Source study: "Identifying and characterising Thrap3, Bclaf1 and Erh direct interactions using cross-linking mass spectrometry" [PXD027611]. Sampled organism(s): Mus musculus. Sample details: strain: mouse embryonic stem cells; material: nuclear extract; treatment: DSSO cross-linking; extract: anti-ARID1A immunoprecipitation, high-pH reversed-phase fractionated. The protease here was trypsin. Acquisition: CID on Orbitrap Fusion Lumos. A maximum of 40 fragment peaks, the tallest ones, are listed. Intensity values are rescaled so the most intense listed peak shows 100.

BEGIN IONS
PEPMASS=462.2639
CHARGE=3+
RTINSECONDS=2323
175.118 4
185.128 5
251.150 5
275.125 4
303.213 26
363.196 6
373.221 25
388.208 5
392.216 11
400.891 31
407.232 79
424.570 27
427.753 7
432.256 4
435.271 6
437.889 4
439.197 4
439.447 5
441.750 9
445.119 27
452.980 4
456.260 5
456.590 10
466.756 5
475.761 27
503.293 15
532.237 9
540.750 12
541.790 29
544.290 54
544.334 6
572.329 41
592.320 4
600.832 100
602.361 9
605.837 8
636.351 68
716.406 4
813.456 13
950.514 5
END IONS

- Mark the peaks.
  175.118 [y1 +R]; 303.213 [y2 +K]; 432.256 [y3 +E]; 503.293 [y4 +A]; 602.361 [y5 +V]; 716.406 [y6 +N]; 813.456 [y7 +P]; 407.232 [y7²⁺]; 950.514 [y8 +H]; 475.761 [y8²⁺]; 544.290 [y9²⁺ +H]; 363.196 [y9³⁺]; 600.832 [y10²⁺ +I]; 400.891 [y10³⁺]; 636.351 [y11²⁺ +A]; 424.570 [y11³⁺]; 185.128 [b2 +IA]; 435.271 [b4 +IH]; 572.329 [b5 +H]; 392.216 [b7²⁺ +PN]; 441.750 [b8²⁺ +V]; 541.790 [b10²⁺ +AE]; 605.837 [b11²⁺ +K]; 466.756 [y8-H2O²⁺]; 592.320 [y10-NH3²⁺]; 544.334 [a5]; 456.260 [precursor-H2O³⁺]; 456.590 [precursor-NH3³⁺]; 251.150 [internal IH]; 275.125 [internal HH]; 388.208 [internal IHH]

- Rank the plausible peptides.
  IAIHHPNVAEKR
ID confidence: confident